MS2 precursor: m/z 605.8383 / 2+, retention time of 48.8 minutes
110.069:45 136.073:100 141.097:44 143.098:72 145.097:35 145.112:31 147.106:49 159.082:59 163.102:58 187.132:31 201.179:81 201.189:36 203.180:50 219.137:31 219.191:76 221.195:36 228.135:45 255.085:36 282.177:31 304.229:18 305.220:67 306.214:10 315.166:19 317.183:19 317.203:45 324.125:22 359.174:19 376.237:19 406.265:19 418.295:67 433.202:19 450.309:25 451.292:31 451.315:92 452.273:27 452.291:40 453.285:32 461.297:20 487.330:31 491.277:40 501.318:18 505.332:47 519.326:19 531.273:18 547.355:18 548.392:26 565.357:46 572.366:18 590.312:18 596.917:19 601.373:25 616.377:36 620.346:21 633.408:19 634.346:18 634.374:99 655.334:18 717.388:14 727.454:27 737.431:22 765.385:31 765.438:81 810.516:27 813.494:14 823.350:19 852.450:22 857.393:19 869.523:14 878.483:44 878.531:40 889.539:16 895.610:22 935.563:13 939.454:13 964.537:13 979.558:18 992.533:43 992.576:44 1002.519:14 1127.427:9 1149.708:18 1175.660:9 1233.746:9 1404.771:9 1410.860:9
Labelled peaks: y(2) +LS = 219.137, b(1) +(itraq8)-L = 418.295, b(2) +S = 505.332, b(3) +E = 634.374, b(5) +ML = 878.483, b(6) +N = 992.533, y(3)-H2O = 315.166
Possible identities: {"(itraq8)-LSEMLNLS": "90%"}
Cleavages seen: 5 of 7
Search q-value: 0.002
Neutral mass: 1209.662 Da

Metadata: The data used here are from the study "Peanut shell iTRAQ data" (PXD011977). The material is from Arachis hypogaea. Digestion: trypsin. Recorded on TripleTOF 5600.